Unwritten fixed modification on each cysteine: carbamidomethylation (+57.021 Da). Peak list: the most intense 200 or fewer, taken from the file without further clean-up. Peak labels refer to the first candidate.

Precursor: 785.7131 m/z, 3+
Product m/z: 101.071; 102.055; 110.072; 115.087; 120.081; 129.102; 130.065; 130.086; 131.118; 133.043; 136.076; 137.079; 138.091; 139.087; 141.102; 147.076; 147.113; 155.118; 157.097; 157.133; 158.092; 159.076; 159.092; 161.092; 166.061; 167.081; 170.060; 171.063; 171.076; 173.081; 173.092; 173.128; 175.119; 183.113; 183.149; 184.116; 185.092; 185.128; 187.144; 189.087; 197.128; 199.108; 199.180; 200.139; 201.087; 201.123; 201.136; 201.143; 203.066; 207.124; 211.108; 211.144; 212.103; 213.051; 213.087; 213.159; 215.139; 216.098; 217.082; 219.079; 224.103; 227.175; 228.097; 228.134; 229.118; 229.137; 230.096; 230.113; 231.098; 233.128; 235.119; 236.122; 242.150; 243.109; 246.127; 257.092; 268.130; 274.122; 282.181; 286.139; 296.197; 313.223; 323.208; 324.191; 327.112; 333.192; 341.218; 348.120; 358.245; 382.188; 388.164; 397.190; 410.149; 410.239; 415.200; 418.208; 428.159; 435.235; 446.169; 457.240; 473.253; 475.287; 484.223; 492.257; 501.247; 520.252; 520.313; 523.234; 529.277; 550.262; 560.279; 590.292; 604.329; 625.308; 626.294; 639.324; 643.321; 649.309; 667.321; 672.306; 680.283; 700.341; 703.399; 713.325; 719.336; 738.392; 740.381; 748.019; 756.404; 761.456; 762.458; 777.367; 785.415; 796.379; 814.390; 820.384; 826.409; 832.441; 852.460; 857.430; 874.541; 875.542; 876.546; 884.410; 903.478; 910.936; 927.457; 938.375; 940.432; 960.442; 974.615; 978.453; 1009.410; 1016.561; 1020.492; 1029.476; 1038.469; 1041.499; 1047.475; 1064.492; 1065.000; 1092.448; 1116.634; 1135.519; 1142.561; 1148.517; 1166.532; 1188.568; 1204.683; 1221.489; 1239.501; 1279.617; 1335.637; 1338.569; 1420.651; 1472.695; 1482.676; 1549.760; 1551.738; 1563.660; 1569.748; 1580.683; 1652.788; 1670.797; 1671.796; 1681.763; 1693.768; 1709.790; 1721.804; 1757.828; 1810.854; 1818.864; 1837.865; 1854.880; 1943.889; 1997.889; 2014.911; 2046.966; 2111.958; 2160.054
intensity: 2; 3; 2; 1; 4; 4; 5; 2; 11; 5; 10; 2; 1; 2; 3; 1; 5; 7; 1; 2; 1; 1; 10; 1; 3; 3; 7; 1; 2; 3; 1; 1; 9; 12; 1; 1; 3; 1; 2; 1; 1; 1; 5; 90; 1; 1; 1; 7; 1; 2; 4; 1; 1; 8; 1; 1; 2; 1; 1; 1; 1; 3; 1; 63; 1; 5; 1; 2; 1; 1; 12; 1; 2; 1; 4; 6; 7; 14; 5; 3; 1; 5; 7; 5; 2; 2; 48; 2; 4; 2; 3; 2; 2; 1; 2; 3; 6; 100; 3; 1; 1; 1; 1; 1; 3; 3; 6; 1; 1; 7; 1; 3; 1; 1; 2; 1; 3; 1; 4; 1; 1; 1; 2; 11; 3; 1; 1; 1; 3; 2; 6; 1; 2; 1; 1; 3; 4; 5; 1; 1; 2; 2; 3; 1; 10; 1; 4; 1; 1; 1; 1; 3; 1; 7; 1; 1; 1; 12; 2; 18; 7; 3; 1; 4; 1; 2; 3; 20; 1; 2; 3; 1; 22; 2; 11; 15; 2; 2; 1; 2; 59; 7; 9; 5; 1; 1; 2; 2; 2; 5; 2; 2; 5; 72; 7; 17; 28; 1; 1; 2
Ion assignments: {"175.119": "y1", "435.235": "y3", "550.262": "y4", "713.325": "y5", "826.409": "y6", "927.457": "y7", "1041.499": "y8", "1188.568": "y9", "1335.637": "y10", "1472.695": "y11", "1569.748": "y12", "1670.797": "y13", "1757.828": "y14", "1854.880": "y15", "2014.911": "y16", "672.306": "y16³⁺", "1064.492": "y17²⁺", "228.134": "b2", "341.218": "b3", "501.247": "b4", "1020.492": "b9", "158.092": "y1-NH3", "418.208": "y3-NH3", "1551.738": "y12-H2O", "1652.788": "y13-H2O", "1837.865": "y15-NH3", "1997.889": "y16-NH3", "211.108": "b2-NH3", "323.208": "b3-H2O", "324.191": "b3-NH3", "484.223": "b4-NH3", "667.321": "b6-H2O", "649.309": "b11-NH3²⁺", "200.139": "a2", "313.223": "a3", "473.253": "a4", "157.097": "int. PS-CO", "161.092": "int. ST-CO", "167.081": "int. PS-H2O", "171.076": "int. ST-H2O", "185.092": "int. PS", "187.144": "int. TL-CO", "189.087": "int. ST", "197.128": "int. TL-H2O", "199.108": "int. TP", "199.180": "int. LL-CO", "207.124": "int. PH-CO", "213.087": "int. DP", "215.139": "int. TL", "216.098": "int. NT", "227.175": "int. LL", "235.119": "int. PH", "246.127": "int. LC-CO", "268.130": "int. PST-H2O", "274.122": "int. LC", "286.139": "int. PST", "382.188": "int. PHF", "446.169": "int. CPST", "520.252": "int. PSTPH", "110.072": "Imm-H", "120.081": "Imm-F", "133.043": "Imm-C(cam)", "136.076": "Imm-Y", "137.079": "Imm-Y 13C", "229.137": "b2 13C", "236.122": "int. PH 13C", "1065.000": "y17²⁺ 13C", "1671.796": "y13 13C"}
Candidate: NLLCPSTPHFFNTLYDPYR [0.99]
Formula: C109H155N27O30S
Mass error: +0.9 ppm
Explained intensity: 70%
Bond coverage: 16 of 18
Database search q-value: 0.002
Measured neutral mass: 2354.117 Da
Order taken from the database: N1-L2, P17-Y18

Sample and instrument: This one is from Nicotiana benthamiana. Recorded for this sample: material: leaf; extract: streptavidin-enriched biotinylated proteins; treatment: biotin labelling; method: Q Exactive HF, top7; pooled peak list. Proteolytic enzyme: trypsin. These are deconvoluted peaks, so an ion of higher charge, the precursor included, can appear at its 1+ m/z.